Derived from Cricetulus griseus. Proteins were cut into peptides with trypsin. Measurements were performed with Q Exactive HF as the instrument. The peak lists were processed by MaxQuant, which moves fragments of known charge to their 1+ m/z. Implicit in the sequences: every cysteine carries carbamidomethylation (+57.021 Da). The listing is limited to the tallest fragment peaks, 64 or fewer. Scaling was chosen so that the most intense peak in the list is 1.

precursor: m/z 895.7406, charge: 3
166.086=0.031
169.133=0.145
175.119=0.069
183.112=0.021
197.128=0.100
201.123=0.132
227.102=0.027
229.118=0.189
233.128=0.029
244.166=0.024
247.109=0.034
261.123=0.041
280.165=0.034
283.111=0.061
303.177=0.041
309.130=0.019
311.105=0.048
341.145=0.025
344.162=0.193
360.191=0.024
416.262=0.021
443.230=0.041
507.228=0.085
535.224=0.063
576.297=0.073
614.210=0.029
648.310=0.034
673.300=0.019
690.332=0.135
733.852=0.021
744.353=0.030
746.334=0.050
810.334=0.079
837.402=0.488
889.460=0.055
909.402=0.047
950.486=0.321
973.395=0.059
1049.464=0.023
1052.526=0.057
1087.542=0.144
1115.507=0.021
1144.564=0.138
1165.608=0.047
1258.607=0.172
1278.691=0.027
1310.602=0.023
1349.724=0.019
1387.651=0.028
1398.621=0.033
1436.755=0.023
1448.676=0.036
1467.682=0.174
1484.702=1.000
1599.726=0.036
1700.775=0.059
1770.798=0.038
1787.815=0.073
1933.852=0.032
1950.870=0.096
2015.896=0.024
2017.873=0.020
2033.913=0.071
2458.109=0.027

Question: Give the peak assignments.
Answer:
mz,ion
175.119,y1 +R
303.177,y2 +Q
416.262,y3 +I
576.297,y4 +C
690.332,y5 +N
837.402,y6 +F
950.486,y7 +I
1087.542,y8 +H
1144.564,y9 +G
1258.607,y10 +N
1387.651,y11 +E
1484.702,y12 +P
1599.726,y13 +D
1700.775,y14 +T
1787.815,y15 +S
1950.870,y16 +Y
1049.464,y17 2+ +M(ox)
229.118,b2 +VE
673.300,y5-NH3
1467.682,y12-NH3
733.852,y12-H2O 2+
1933.852,y16-NH3
2033.913,y17-CH4SO
201.123,a2
169.133,internal-PV-CO
197.128,internal-PV
227.102,internal-PE
233.128,internal-YP-CO
247.109,internal-VM(ox)
261.123,internal-YP
283.111,internal-M(ox)Y-CO
309.130,internal-NGH
311.105,internal-M(ox)Y
341.145,internal-PEN
344.162,internal-PVM(ox)
360.191,internal-YPV
507.228,internal-YPVM(ox)
535.224,internal-PENGH
648.310,internal-PENGHI

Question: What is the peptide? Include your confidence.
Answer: VEYPVM(ox)YSTDPENGHIFNCIQR
Reliability: 99%

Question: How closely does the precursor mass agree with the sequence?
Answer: m/z (calc) = 895.7406; error = 0.0 ppm.